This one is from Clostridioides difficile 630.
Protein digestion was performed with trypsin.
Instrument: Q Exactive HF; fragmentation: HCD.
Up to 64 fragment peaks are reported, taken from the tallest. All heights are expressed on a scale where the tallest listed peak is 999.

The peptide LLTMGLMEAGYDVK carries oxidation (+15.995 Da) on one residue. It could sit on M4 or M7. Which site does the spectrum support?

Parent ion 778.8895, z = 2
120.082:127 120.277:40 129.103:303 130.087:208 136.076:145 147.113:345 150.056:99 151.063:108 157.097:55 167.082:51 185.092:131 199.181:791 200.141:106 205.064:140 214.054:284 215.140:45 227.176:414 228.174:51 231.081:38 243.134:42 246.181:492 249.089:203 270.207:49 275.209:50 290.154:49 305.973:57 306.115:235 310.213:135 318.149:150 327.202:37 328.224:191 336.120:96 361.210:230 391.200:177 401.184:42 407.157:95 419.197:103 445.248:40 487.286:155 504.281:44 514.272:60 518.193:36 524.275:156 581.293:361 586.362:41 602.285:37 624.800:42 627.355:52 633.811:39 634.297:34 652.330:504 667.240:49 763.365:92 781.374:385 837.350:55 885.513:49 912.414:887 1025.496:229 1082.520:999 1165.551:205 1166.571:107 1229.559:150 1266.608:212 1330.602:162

The modification is located at M4, i.e. LLTM[Oxidation]GLMEAGYDVK. M4 fits y8 at 912.414, y9 at 1025.496 and y10 at 1082.520; the alternative, M7, fails to.

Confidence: 99%
Fragment assignments:
y1: 147.11
y2: 246.18
y3: 361.21
y4: 524.28
y5: 581.29
y6: 652.33
y7: 781.37
y8: 912.41
y9: 1025.50
y10: 1082.52
y11: 1229.56
y12: 1330.60
b2: 227.18
b3: 328.22
y1-H2O: 129.10
y1-NH3: 130.09
y7-H2O: 763.37
y11-CH4SO: 1165.55
y12-CH4SO: 1266.61
b3-H2O: 310.21
b5-H2O: 514.27
b6-H2O: 627.36
a2: 199.18
int(M[Oxidation]G): 205.06
int(LT): 215.14
int(TM[Oxidation]-H2O): 231.08
int(TM[Oxidation]): 249.09
int(TM[Oxidation]G): 306.12
int(M[Oxidation]GL): 318.15
int(GYD): 336.12
int(AGYD): 407.16
int(LTM[Oxidation]G): 419.20
imm Y: 136.08